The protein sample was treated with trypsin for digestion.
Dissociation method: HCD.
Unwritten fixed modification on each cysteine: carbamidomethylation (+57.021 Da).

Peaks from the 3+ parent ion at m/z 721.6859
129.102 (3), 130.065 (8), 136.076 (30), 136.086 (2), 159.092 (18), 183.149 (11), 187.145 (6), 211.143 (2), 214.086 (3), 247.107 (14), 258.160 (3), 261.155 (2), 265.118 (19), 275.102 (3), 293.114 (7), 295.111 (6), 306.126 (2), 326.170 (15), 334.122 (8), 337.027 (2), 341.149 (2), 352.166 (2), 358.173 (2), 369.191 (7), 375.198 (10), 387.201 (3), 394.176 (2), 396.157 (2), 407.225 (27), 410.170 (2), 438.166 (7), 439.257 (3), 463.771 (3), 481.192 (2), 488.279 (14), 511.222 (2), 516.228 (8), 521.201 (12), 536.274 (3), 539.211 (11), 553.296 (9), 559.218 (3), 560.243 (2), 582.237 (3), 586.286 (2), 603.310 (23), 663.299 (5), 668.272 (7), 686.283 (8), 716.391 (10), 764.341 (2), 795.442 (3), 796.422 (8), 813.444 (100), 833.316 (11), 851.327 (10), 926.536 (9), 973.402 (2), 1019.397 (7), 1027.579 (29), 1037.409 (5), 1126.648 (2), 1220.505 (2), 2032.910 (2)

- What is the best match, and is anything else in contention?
  EYYTFM(ox)WVTLPIDLNNK
Estimated confidence: high, 99%
Other possibilities: none in contention

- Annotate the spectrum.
  - y1-18, 129.102
- imm. Y, 136.076
- imm. W, 159.092
- internal-LP-28, 183.149
- internal-LP, 211.143
- y2, 261.155
- a2, 265.118
- b2-18, 275.102
- b2, 293.114
- internal-FM(ox), 295.111
- internal-M(ox)W-28, 306.126
- internal-PID, 326.170
- internal-M(ox)W, 334.122
- y3-17, 358.173
- internal-WVT-18, 369.191
- y3, 375.198
- internal-WVT, 387.201
- internal-TFM(ox), 396.157
- y7^2, 407.225
- b3-18, 438.166
- internal-LPID, 439.257
- y8^2, 463.771
- internal-FM(ox)W, 481.192
- y4, 488.279
- b4-18, 539.211
- internal-PIDLN, 553.296
- internal-YTFM(ox), 559.218
- internal-TFM(ox)W, 582.237
- y5-17, 586.286
- y5, 603.310
- b5-18, 686.283
- y6, 716.391
- y7-18, 795.442
- y7-17, 796.422
- y7, 813.444
- b6-18, 833.316
- b6, 851.327
- y8, 926.536
- b7-18, 1019.397
- y9, 1027.579
- b7, 1037.409
- y10, 1126.648